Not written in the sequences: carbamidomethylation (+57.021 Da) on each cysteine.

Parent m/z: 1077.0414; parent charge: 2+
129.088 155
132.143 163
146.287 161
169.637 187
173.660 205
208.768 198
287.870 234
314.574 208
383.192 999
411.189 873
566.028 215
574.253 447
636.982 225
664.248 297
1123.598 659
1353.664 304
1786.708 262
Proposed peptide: [Gln->pyro-Glu]-QADIYLLDDPLSAVDTHVGK
Estimated probability: 0.60
Assigned peaks:
383.192	a_4
411.189	b_4
574.253	b_5
1123.598	y_11
1353.664	y_13

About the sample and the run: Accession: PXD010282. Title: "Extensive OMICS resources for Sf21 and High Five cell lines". The study covers Spodoptera frugiperda and Trichoplusia ni. Sample details: strain: High Five; material: cells; extract: tryptic peptides, high pH reversed-phase prefractionated; method: MaxQuant Andromeda peak list, HCD FTMS. The digesting enzyme was trypsin. Multiply charged fragments may be listed at their singly charged m/z, since the data were charge-deconvoluted.